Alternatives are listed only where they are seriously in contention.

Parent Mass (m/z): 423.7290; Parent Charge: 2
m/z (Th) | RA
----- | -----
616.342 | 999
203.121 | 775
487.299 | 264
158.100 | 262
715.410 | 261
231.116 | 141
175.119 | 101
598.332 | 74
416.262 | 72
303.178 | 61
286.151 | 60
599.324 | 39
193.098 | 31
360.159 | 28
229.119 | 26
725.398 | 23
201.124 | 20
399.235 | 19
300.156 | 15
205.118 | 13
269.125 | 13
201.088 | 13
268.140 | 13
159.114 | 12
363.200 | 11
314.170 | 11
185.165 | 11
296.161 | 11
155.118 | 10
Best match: MVEAIQR [very strong]
Formula: C35H63N11O11S; Theoretical neutral mass: 845.4429 Da; Backbone bonds with an ion: 6 of 6; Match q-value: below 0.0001; Protein: C-terminal fumarate hydratase, class I (fumX, O67590); Position in protein: 40-46; Species: Aquifex aeolicus
Matched peaks:
y(1)	175.12
int(EA)	201.09
int(VE-28)	201.12
a(2)	203.12
int(VE)	229.12
b(2)	231.12
y(2)-17	286.15
int(EAI-18)	296.16
int(VEA)	300.16
y(2)	303.18
int(EAI)	314.17
b(3)	360.16
y(3)-17	399.24
y(3)	416.26
y(4)	487.30
y(5)-18	598.33
y(5)	616.34
y(6)	715.41

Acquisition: This sample is of Aquifex aeolicus origin. Conditions of this sample: strain: VF5; material: cells; medium: SME mineral medium with thiosulfate under H2/CO2; time: late exponential phase; extract: total protein extract (5% SDS), S-Trap digestion. Protease: trypsin. MS2 spectra: HCD, acquired on Q Exactive.